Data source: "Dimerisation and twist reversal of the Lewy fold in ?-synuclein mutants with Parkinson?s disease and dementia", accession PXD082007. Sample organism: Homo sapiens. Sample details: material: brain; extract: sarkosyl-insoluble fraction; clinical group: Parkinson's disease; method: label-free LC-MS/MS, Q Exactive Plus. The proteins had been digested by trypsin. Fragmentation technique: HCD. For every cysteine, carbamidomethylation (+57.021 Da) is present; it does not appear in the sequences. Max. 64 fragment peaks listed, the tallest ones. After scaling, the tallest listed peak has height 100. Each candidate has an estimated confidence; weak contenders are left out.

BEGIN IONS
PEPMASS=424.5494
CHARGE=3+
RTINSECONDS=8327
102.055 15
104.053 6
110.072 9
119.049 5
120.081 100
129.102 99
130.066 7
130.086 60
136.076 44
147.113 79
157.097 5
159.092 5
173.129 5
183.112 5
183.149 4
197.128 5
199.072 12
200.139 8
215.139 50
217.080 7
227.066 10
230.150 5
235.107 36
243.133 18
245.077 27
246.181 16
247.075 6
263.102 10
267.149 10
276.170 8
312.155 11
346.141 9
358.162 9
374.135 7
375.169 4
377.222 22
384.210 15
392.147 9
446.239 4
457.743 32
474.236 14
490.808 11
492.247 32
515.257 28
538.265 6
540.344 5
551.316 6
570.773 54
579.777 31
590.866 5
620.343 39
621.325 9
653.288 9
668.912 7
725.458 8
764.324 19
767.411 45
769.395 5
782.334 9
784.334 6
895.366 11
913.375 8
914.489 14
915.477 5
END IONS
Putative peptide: LEDFFKN(deam)MVK
Certainty: 0.99
Mods: deamidation on N7
Formula: C59H90N12O17S
Matched intensity: 76%
Bond coverage: 9 of 9
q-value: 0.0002
From protein: Sorting nexin-6 (SNX6, Q9UNH7)
Protein positions: 184-193
Organism: Homo sapiens
Residues the ladder does not order: none
Annotation: y1 (147.11); y2 (246.18); y3 (377.22); y4 (492.25); y5 (620.34); y6 (767.41); y6++ (384.21); y7++ (457.74); y8++ (515.26); y9++ (579.78); b2 (243.13); b3 (358.16); y1-H2O (129.10); y1-NH3 (130.09); y4-H2O (474.24); y9-H2O++ (570.77); a2 (215.14); int. ED-CO (217.08); int. ED-H2O (227.07); int. DF-CO (235.11); int. ED (245.08); int. N(deam)M (247.08); int. DF (263.10); int. FK (276.17); int. N(deam)MV (346.14); int. EDF-H2O (374.14); int. KN(deam)M (375.17); int. EDF (392.15); int. DFFK (538.27); imm(E) (102.06); imm(M) (104.05); imm(F) (120.08)